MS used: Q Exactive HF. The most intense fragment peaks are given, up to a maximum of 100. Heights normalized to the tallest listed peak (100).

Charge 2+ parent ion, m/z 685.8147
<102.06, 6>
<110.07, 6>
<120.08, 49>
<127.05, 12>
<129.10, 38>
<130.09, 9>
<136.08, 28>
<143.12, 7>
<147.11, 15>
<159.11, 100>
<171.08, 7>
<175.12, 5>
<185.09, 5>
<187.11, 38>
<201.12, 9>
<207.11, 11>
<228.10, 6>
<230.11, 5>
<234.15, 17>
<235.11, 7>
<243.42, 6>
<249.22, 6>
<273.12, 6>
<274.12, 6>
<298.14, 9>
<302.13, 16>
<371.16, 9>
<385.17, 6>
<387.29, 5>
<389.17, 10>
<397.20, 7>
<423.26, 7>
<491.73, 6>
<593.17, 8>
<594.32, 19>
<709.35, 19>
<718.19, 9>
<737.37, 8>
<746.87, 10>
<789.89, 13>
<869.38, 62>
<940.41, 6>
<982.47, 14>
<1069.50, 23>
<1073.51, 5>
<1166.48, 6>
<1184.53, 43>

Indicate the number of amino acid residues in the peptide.
12 amino acid residues.

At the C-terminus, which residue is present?
Lysine, written K.

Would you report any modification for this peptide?
Yes. Modification entry: carbamidomethylation on C6.

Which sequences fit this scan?
SVDSLC(cam)DGNYLK, 0.99

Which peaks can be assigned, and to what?
a2 (159.11) | y7 (869.38) | y10 (1184.53) | b2 (187.11) | y1-H2O (129.10) | Imm-Y (136.08) | y9 (1069.50) | y6 (709.35) | y5 (594.32) | b3 (302.13) | y1 (147.11) | y8 (982.47) | b4 (389.17) | SL internal (201.12) | b4-H2O (371.16) | y1-NH3 (130.09) | y3 (423.26) | y8++ (491.73) | LC(cam) internal (274.12)